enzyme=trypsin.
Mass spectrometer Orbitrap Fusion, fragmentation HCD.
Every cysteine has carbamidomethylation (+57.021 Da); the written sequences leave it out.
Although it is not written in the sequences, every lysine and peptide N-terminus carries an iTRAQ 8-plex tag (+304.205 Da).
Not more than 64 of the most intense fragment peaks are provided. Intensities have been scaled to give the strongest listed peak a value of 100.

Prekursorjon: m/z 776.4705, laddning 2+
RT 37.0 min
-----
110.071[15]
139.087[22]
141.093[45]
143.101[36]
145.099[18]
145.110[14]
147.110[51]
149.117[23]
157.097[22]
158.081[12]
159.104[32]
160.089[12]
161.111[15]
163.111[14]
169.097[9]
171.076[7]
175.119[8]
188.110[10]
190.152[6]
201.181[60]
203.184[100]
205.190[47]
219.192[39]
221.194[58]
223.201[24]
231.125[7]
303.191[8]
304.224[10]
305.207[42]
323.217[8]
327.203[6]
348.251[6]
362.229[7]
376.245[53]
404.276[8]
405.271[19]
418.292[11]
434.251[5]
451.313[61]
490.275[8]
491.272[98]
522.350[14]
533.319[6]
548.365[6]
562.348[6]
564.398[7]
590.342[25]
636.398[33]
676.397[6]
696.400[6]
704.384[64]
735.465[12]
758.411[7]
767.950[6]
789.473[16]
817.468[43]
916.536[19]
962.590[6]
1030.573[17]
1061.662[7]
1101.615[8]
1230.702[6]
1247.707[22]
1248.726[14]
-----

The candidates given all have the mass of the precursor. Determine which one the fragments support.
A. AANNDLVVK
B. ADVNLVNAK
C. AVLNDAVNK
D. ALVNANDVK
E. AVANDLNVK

B, sequence ADVNLVNAK. Count of matched b and y ions: 3 for A, 14 for B, 5 for C, 3 for D and 3 for E.

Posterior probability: 99%
Annotation: 327.203 is internal VNL, 348.251 is a1, 376.245 is b1, 451.313 is y1, 491.272 is b2, 522.350 is y2, 562.348 is a3, 590.342 is b3, 636.398 is y3, 704.384 is b4, 735.465 is y4, 767.950 is prec-NH3(2+), 789.473 is a5, 817.468 is b5, 916.536 is b6, 962.590 is y6, 1030.573 is b7, 1061.662 is y7, 1101.615 is b8